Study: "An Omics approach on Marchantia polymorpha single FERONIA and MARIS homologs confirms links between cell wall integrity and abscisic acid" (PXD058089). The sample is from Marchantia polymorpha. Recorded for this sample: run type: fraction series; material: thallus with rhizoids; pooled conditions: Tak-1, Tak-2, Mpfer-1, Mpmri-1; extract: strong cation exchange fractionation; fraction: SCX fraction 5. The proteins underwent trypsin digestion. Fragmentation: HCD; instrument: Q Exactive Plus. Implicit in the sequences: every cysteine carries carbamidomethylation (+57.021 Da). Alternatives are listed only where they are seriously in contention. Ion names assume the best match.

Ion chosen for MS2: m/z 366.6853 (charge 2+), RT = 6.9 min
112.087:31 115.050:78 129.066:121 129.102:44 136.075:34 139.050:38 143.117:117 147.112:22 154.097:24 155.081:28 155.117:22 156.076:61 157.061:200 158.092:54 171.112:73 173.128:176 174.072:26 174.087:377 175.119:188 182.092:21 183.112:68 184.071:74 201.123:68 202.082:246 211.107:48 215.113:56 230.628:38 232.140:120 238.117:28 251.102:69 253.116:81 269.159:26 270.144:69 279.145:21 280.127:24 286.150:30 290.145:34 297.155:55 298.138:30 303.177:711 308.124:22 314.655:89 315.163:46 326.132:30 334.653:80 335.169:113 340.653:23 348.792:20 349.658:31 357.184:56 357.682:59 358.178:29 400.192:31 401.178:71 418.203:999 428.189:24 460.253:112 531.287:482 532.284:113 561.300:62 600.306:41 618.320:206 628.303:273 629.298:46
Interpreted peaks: 175.119 y1 | 232.140 y2 | 303.177 y3 | 418.203 y4 | 531.287 y5 | 618.320 y6 | 202.082 b2 | 315.163 b3 | 158.092 y1-NH3 | 215.113 y2-NH3 | 286.150 y3-NH3 | 400.192 y4-H2O | 401.178 y4-NH3 | 600.306 y6-H2O | 184.071 b2-H2O | 297.155 b3-H2O | 298.138 b3-NH3 | 174.087 a2 | 357.682 precursor-H2O++ | 129.066 int(AG) | 173.128 int(SL-CO) | 183.112 int(SL-H2O) | 201.123 int(SL) | 112.087 immonium R-NH3
Candidate: NSLDAGR (confidence 0.99)
Modifications: none; Precursor error: -0.2 ppm; Cleavages seen: 6 of 6; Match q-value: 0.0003; Measured neutral mass: 731.356 Da; Residues the ladder does not order: none